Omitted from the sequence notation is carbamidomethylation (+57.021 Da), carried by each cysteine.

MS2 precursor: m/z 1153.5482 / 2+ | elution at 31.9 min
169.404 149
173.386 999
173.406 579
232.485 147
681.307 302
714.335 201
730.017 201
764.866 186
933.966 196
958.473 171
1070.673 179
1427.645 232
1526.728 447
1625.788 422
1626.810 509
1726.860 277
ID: VVVDGWNRDEQEVVTGTASSAS (confidence 0.60)
Peak annotations: 1526.728 is b13; 1625.788 is b14; 681.307 is y8; 1726.860 is b15; 1427.645 is b12; 714.335 is b12++; 933.966 is b17-H2O++

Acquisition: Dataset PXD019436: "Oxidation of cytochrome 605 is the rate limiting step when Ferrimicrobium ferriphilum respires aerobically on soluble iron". Sample origin: Ferrimicrobium acidiphilum DSM 19497. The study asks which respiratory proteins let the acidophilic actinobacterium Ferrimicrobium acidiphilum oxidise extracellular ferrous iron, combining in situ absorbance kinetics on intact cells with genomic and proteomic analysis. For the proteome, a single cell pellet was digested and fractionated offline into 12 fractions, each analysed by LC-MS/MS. Recorded for this sample: run type: fraction series; strain: DSM 19497; material: cells; fraction: basic reverse phase fraction 06. The protein sample was treated with trypsin for digestion. The mass spectrometer used was Orbitrap Fusion, with HCD as the fragmentation method.